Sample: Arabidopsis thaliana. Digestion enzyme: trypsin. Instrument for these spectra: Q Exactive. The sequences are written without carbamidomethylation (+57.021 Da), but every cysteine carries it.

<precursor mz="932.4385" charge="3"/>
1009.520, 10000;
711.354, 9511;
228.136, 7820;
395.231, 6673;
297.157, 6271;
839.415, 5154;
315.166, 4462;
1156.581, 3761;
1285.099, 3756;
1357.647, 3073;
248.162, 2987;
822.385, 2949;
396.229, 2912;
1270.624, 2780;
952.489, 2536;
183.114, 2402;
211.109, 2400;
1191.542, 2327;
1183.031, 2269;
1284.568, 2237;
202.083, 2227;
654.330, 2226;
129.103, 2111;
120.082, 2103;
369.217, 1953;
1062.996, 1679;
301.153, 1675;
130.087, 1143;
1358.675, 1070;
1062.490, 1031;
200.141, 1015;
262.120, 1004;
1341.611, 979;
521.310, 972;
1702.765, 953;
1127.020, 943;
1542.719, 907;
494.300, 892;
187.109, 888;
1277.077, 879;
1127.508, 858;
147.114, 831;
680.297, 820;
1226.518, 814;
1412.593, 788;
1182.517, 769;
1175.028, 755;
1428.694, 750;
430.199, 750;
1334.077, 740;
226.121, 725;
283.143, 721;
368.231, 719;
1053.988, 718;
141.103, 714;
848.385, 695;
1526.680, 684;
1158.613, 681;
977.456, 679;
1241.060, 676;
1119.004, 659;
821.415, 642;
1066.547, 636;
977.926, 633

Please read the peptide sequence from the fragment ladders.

The precursor has m/z 932.4385 and charge 3+, which gives a neutral mass of 2794.294 Da.

y series, C-terminal end first, starting from the mass of water plus a proton (19.018):
y1 147.114: +128.096 = K
y2 248.162: +101.048 = T
y3 395.231: +147.069 = F
y4 494.300: +99.069 = V
y5 654.330: +160.030 = C(+57.02)
y6 711.354: +57.024 = G
y7 839.415: +128.061 = Q
y8 952.489: +113.074 = L/I
y9 1009.520: +57.031 = G
y10 1156.581: +147.061 = F
y11 1270.624: +114.043 = N
y12 1357.647: +87.023 = S
y13 1428.694: +71.047 = A
y14 1542.719: +114.025 = N
y15 1702.765: +160.046 = C(+57.02)
MH+ exceeds the last y ion by 1092.54, corresponding to a stretch that the mass alone does not identify

The b series is read from the N-terminus and starts from a proton (1.007):
b2 228.136: +227.129 = tentatively A + R, or L/I + N, or Q + V, order unknown
b3 315.166: +87.030 = S

Joining the ladders at b 315.166 and y 1702.765: 778.38 = a stretch that the mass alone does not identify

Partial sequence: <gap 227.129>S<gap 778.38>CNASNFGLQGCVFTK. L is written for L/I.

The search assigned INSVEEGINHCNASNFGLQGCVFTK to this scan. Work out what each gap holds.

227.129 = IN (calculated 227.127)
778.38 = VEEGINH (calculated 778.361)
Calculated mass 2794.280 Da; observed 2794.294 Da.

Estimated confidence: 0.99
Identified fragments:
1009.520: y9
711.354: y6
228.136: b2
395.231: y3
297.157: b3-H2O
839.415: y7
315.166: b3
1156.581: y10
1357.647: y12
248.162: y2
822.385: y7-NH3
396.229: b4-H2O
1270.624: y11
952.489: y8
211.109: b2-NH3
1191.542: y21++
1183.031: y21-NH3++
1284.568: y23++
202.083: internal NS
654.330: y5
129.103: y1-H2O
120.082: imm. F
1062.996: y19++ M+1
301.153: internal NSV
130.087: y1-NH3
1062.490: y19++
200.141: a2
262.120: internal NF
1341.611: y24++
1702.765: y15
1127.020: y20++
1542.719: y14
494.300: y4
187.109: internal SV
147.114: y1
1182.517: y21-H2O++
1428.694: y13
283.143: internal NSV-H2O
1053.988: y19-NH3++
977.456: y17++
1241.060: y22++